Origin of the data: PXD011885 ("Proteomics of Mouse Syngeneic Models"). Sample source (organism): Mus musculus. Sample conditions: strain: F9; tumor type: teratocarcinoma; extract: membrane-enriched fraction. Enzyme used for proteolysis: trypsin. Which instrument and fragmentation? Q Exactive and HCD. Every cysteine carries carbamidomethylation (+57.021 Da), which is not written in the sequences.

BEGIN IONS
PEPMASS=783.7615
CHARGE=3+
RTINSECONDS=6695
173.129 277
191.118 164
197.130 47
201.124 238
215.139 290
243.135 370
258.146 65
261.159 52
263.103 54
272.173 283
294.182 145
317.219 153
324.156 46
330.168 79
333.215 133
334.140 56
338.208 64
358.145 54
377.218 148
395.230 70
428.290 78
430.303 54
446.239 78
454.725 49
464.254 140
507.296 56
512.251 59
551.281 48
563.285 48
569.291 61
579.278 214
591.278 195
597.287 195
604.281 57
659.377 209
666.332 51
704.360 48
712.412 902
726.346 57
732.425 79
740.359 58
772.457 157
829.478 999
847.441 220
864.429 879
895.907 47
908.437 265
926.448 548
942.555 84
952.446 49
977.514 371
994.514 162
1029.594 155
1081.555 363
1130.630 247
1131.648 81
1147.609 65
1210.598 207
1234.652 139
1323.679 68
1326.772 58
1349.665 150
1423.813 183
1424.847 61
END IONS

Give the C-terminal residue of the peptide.
Lysine [K].

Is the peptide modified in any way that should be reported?
No modifications to list.

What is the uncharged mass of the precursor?
Using (m/z − 1.00728) × 3, the mass is 2348.263 Da.

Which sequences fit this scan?
TVEPPESSVPPVTSIGIDNLGLK
Match confidence: 99%

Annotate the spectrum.
173.129 is a2, 197.130 is int VP, 201.124 is b2, 258.146 is int SIG, 294.182 is int VPP, 317.219 is y3, 324.156 is int EPP, 330.168 is b3, 395.230 is int PPVT, 430.303 is y4, 597.287 is int PPESSV, 659.377 is y6, 712.412 is y14++, 772.457 is y7, 829.478 is y8, 908.437 is b9-H2O, 926.448 is b9, 942.555 is y9, 1029.594 is y10, 1326.772 is y13, 1423.813 is y14
Further peaks fit a co-eluting peptide: AFDSGIIPMEFVNK [z=2] - 334.140 is b3, 507.296 is y4, 591.278 is b6, 704.360 is b7, 864.429 is y7, 977.514 is y8, 1234.652 is y11